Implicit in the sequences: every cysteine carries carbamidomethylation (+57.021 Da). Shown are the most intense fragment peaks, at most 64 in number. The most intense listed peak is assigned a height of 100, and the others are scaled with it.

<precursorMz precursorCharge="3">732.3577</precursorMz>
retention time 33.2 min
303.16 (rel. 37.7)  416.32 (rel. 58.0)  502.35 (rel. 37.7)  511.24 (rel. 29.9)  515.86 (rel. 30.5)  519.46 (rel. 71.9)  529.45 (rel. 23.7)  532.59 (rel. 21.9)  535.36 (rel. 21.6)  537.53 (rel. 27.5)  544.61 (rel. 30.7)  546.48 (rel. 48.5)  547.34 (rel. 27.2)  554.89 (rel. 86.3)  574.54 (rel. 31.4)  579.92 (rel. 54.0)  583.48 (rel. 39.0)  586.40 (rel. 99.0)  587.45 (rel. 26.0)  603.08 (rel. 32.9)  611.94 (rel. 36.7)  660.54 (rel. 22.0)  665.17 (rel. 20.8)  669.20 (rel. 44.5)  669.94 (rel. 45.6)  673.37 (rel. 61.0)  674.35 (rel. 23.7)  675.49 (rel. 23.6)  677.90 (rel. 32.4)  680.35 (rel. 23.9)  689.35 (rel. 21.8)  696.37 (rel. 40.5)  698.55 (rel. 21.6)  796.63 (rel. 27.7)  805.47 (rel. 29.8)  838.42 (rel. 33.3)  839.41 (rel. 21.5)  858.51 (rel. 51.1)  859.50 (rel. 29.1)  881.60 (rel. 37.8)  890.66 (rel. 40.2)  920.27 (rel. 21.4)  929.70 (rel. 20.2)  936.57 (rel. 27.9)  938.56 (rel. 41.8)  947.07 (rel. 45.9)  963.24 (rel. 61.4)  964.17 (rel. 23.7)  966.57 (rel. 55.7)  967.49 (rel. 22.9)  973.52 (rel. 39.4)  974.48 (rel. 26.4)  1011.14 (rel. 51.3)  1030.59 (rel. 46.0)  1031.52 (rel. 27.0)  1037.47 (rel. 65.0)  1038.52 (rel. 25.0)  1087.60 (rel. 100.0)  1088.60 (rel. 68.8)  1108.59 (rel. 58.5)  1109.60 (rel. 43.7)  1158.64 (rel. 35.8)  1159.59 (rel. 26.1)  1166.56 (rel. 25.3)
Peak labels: y2 (303.16), y3 (416.32), y4 (529.45), y5 (586.40), y6 (673.37), y8 (858.51), y9 (973.52), y10 (1030.59), y11 (1087.60), y11++ (544.61), y12 (1158.64), y12++ (579.92), y19++ (963.24), b8 (838.42), b9 (966.57), b10 (1037.47), b10++ (519.46), b11 (1108.59), b11++ (554.89), b12++ (583.48), b13++ (611.94), b14++ (669.20), b17++ (805.47), b19++ (890.66), b20++ (947.07), b21++ (1011.14), y11-H2O++ (535.36), b14-H2O++ (660.54), b17-H2O++ (796.63), y5 iso1 (587.45), y6 iso1 (674.35), b8 iso1 (839.41), y8 iso1 (859.50), b9 iso1 (967.49), y9 iso1 (974.48), y10 iso1 (1031.52), b10 iso1 (1038.52), y11 iso1 (1088.60), b11 iso1 (1109.60), y12 iso1 (1159.59)
Call: GNVSSHQQQAAGGN[+0.9840]QGSGLIQR 0.85; else GNVSSHQQQAAGGNQ[+0.9840]GSGLIQR 0.10
The doubt is over which residue is modified.
Modified residues: deamidation on N14
Theoretical neutral mass: 2194.0475 Da
Cleavages seen: 14 of 21
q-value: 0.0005
Taxon: Mesomycoplasma hyopneumoniae
Measured neutral mass: 2194.051 Da
Residues the ladder does not order: G1-V3, S4-Q8, Q15-G16

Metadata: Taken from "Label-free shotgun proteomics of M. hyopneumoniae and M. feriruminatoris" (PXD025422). The study's record names Mesomycoplasma hyopneumoniae 232 and Mycoplasma feriruminatoris. Conditions of this sample: strain: 232; material: cells; medium: Hayflick medium without glucose with 0.5% sodium pyruvate; time: 48 h growth. The protease here was trypsin. Fragmentation by CID; spectra measured on LTQ Orbitrap Velos. Fragment m/z values are accurate only to about 0.5.